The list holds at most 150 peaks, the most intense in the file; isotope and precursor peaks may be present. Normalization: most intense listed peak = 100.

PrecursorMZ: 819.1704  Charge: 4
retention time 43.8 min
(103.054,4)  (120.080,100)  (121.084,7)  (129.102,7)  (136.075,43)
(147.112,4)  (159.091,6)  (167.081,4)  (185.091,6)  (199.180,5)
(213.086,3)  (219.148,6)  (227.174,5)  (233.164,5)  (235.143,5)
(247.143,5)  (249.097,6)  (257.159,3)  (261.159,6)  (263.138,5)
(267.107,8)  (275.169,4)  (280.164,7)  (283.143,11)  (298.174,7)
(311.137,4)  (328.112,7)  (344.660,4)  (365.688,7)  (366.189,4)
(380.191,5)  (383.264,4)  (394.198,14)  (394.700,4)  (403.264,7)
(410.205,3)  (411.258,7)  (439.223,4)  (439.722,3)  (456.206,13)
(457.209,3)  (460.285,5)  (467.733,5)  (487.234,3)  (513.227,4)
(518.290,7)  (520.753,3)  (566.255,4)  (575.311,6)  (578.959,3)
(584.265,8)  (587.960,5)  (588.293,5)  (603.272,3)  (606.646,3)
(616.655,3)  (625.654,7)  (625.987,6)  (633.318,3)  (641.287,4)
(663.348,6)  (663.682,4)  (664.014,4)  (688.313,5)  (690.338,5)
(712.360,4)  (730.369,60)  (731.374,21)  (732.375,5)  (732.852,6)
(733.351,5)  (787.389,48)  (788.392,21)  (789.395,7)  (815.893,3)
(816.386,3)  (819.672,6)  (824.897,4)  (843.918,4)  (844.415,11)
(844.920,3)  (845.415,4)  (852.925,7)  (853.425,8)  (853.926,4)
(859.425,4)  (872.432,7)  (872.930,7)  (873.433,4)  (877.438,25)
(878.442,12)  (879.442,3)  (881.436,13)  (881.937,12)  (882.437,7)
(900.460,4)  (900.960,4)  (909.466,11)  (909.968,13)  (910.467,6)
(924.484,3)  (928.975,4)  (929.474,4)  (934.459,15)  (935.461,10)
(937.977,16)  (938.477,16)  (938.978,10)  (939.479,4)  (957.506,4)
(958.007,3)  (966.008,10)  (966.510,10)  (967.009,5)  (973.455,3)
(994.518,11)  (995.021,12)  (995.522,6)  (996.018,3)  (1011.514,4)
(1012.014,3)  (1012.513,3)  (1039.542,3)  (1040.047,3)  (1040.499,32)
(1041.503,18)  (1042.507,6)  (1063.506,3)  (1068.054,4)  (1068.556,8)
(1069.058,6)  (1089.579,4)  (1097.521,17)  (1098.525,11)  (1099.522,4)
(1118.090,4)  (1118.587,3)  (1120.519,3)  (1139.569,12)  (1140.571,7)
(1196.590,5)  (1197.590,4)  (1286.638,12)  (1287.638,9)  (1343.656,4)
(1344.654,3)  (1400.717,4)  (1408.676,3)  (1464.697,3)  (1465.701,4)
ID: none found

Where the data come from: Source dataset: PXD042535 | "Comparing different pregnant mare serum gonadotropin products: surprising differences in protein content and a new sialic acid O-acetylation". The sample material stems from Equus caballus. The study compares the protein composition and the site-specific N-glycosylation of four commercial pregnant mare serum gonadotropin (equine chorionic gonadotropin) products by proteomics. Each product is one run, analysed for protein identification and glycopeptides. Experimental condition: material: pregnant mare serum gonadotropin product; product: company B. Digestion: trypsin. The instrument used was Q Exactive.